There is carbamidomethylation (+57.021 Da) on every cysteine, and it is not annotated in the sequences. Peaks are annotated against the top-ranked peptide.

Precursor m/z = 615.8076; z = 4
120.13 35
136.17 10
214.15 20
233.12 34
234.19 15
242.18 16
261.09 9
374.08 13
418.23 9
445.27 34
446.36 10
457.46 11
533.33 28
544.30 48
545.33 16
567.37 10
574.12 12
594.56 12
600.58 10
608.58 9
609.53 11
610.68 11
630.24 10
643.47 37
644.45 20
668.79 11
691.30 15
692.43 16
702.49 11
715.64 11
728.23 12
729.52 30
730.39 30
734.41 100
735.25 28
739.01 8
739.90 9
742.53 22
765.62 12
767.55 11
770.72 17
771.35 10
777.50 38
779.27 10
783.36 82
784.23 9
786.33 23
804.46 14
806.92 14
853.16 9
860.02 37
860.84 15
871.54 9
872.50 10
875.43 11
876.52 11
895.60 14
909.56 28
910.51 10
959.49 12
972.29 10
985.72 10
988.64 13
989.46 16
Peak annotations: 120.13 [Imm-F]; 136.17 [Imm-Y]; 233.12 [a2]; 261.09 [b2]; 374.08 [y3]; 445.27 [y4]; 446.36 [y4 iso1]; 544.30 [y5]; 545.33 [y5 iso1]; 643.47 [y6]; 644.45 [y6 iso1]; 729.52 [b12-H2O^2]; 734.41 [y19^3]; 742.53 [y7]; 783.36 [y20^3]; 786.33 [y14^2 or b13-H2O^2]; 860.02 [b14^2]; 871.54 [y8]; 872.50 [b7-H2O]; 909.56 [b15^2]; 972.29 [y17^2]; 985.72 [y9]
Peptide call: LFTRPCDGIYDHNEVVVAQAR (secure, 99%)
Modified residues: only the fixed ones | Molecular formula: C107H166N32O33S | Monoisotopic mass: 2459.2016 Da | Error: -0.1 ppm | Bond coverage: 10 of 20 | Order not fixed by the main ion series: T3-R4, P5-H12, Q19-R21

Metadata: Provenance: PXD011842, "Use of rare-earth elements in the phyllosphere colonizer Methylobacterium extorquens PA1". The sample under study is from Methylorubrum extorquens PA1. Conditions of this sample: strain: PA1; material: bacterial cells. Digestion was done with trypsin. Peptides were fragmented with HCD and the spectra were recorded on Orbitrap Fusion. Fragment masses are of low resolution, good to about 0.5 m/z.